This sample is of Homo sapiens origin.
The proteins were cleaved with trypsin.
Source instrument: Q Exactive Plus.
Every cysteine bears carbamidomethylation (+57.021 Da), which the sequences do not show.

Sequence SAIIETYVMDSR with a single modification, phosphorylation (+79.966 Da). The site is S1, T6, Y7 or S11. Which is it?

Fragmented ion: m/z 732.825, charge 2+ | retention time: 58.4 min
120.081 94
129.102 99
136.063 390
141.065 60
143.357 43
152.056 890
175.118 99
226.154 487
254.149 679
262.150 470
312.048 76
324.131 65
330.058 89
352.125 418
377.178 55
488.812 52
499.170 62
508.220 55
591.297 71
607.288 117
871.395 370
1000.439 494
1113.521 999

Position of the modification: S1. Written out: S(+79.97)AIIETYVMDSR. The signal assigned to b3 at 352.125, y8 at 1000.439 and y9 at 1113.521 is compatible with S1 and not with T6. ion(s): b3 at 352.125, y8 at 1000.439 and y9 at 1113.521 | fits: S1 | does not fit: Y7. It is S1, and not S11, that fits y2 at 262.150, y8 at 1000.439 and y9 at 1113.521.

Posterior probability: 99%
Identified fragments: 141.07 (b2-H3PO4), 175.12 (y1), 254.15 (b3-H3PO4), 262.15 (y2), 324.13 (a3), 352.13 (b3), 377.18 (y3), 508.22 (y4), 607.29 (y5), 871.40 (y7), 1000.44 (y8), 1113.52 (y9)